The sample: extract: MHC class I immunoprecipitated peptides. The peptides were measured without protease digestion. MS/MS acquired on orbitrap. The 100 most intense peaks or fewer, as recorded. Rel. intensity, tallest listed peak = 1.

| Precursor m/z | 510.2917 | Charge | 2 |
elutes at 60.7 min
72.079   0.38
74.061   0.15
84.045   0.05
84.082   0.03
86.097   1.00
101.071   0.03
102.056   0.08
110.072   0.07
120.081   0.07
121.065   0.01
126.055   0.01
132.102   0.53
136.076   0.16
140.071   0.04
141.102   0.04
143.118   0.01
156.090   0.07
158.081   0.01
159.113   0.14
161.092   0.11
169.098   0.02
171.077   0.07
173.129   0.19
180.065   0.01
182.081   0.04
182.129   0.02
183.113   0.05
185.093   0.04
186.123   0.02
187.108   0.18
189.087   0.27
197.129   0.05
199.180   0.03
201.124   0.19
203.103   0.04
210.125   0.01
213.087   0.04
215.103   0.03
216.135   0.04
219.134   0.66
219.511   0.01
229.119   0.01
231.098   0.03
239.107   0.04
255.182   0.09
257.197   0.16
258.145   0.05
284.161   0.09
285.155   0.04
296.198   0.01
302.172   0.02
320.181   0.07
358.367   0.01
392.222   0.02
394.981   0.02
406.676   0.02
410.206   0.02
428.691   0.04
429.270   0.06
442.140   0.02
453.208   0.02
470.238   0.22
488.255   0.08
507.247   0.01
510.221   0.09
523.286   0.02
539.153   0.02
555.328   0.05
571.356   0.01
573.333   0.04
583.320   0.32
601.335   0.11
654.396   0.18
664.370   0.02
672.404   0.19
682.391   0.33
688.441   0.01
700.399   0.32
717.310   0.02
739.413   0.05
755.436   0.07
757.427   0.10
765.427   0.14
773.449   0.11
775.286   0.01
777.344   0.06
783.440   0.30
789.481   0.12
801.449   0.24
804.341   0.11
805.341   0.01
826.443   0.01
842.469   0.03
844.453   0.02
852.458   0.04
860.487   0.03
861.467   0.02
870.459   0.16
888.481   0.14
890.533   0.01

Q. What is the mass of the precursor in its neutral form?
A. Evaluating 2 × (m/z − 1.00728) gives 1018.569 Da.

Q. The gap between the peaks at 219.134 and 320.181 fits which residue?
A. The difference is 101.047, which corresponds to threonine (T), residue mass 101.048.

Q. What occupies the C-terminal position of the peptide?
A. It is leucine or isoleucine (L/I).

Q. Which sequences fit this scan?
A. ETTRLVTSL
Chance of being right: 99%
Other contenders: none in contention

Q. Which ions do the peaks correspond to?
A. imm(V) (72.079); imm(T) (74.061); imm(E-H2O) (84.045); imm(L/I) (86.097); a1+ (102.056); y1+ (132.102); TS-CO internal (161.092); TS-H2O internal (171.077); TS internal (189.087); y2-H2O+ (201.124); a2+ (203.103); b2-H2O+ (213.087); y2+ (219.134); b2+ (231.098); y3-H2O+ (302.172); y3+ (320.181); b7-H2O++ (392.222); b4-H2O+ (470.238); b4+ (488.255); b5-H2O+ (583.320); b5+ (601.335); a6+ (672.404); b6-H2O+ (682.391); y6+ (688.441); b6+ (700.399); a7+ (773.449); b7-H2O+ (783.440); y7+ (789.481); b7+ (801.449); a8+ (860.487); b8-H2O+ (870.459); b8+ (888.481); y8+ (890.533)

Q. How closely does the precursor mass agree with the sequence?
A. The mass error is +2.9 ppm, as the calculated m/z is 510.2902.

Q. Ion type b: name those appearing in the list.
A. b2, b4, b5, b6, b7 and b8.

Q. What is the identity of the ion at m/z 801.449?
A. m/z 801.449 is assigned as b7+, that is, the first 7 residues (ETTRLVT), charge 1+.

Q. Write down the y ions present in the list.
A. y1, y2, y3, y6, y7 and y8.